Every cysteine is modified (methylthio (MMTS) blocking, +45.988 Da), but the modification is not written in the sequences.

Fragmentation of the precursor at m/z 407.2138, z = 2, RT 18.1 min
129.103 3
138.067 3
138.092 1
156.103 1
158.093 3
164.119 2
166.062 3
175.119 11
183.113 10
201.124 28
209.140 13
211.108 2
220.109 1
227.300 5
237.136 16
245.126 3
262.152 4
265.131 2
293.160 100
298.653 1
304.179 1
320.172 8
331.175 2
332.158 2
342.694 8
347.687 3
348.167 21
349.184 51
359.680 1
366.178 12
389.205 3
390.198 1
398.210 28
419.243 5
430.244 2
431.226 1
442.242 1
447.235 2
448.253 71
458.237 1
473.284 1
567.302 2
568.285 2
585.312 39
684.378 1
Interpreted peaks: y1+ 175.119, y2+ 262.152, y3+ 349.184, y4+ 448.253, y5+ 585.312, y5++ 293.160, y6+ 684.378, y6++ 342.694, b3+ 366.178, y1-NH3+ 158.093, y2-NH3+ 245.126, y3-H2O+ 331.175, y3-NH3+ 332.158, y4-H2O+ 430.244, y4-NH3+ 431.226, y5-H2O+ 567.302, y5-NH3+ 568.285, b2-H2O+ 211.108, b3-H2O+ 348.167, b4-H2O+ 447.235, a2+ 201.124, precursor-H2O++ 398.210, int VH-CO 209.140, int VH 237.136
Hits:
#1 EVHVSSR - 99%
Matched intensity: 88%; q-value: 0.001; Precursor neutral mass: 812.413 Da

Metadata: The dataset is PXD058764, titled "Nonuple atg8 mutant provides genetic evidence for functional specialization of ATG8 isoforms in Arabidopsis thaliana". organism=Arabidopsis thaliana. Seedlings in ½ MS or nitrogen-free ½ MS overnight, 50 µM biotin 1 h; streptavidin pull-down, on-bead trypsin digestion; nanoLC C18 120 min gradient, Orbitrap Exploris 480 DDA with FAIMS (CV −45/−60/−75 V). Protein cleavage by trypsin. Tandem mass spectra were obtained on Orbitrap Exploris 480 by means of HCD fragmentation.